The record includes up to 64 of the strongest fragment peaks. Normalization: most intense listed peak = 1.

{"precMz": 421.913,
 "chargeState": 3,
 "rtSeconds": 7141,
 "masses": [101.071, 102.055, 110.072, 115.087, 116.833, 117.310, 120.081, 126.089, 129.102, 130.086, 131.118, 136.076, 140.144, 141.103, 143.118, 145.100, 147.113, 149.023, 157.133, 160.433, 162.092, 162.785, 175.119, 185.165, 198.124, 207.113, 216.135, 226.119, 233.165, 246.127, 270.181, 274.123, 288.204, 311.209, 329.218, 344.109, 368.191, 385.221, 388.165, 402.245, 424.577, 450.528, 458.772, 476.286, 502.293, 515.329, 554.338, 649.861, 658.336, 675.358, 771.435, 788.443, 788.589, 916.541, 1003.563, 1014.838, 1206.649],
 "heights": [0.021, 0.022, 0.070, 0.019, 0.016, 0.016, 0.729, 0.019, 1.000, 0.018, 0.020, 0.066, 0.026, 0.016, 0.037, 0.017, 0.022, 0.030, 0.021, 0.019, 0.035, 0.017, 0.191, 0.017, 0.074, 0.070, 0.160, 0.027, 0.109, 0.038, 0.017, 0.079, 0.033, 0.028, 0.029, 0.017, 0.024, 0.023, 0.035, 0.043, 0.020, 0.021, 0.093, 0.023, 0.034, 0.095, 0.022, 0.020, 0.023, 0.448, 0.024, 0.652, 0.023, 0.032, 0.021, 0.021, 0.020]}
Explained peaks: y1 +R at 175.119; y2 +I at 288.204; y3 +N at 402.245; y4 +L at 515.329; y5 +C(+57.02) at 675.358; y6 +L at 788.443; y7 +K at 916.541; y7++ at 458.772; y8 +S at 1003.563; y8++ at 502.293; b4 at 476.286; y3-NH3 at 385.221; y5-NH3 at 658.336; a2 at 233.165; internal-SK-H2O at 198.124; internal-SK at 216.135; internal-LC(+57.02)-CO at 246.127; internal-LC(+57.02) at 274.123; internal-SKL-H2O at 311.209; internal-SKL at 329.218; internal-C(+57.02)LN at 388.165; Imm-F at 120.081
Proposed peptides:
* IFSKLC(+57.02)LNIR | high
Mods: carbamidomethylation on C6 | Calculated mass: 1262.7169 Da | Share of listed intensity explained: 62% | Cleavages seen: 8 of 9 | Source protein: Translational activator of cytochrome c oxidase 1 (TACO1, Q9BSH4) | Position in protein: 80-89 | Taxon: Homo sapiens | Residues whose order the peaks leave open: I1-F2

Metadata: The analysed material came from Homo sapiens. Sample conditions: material: peripheral blood mononuclear cells; treatment: inflammatory stimulation; extract: cytoplasmic protein fraction; method: Q Exactive, shotgun LC-MS/MS. Peptides were generated by digestion with trypsin. Acquired with HCD fragmentation.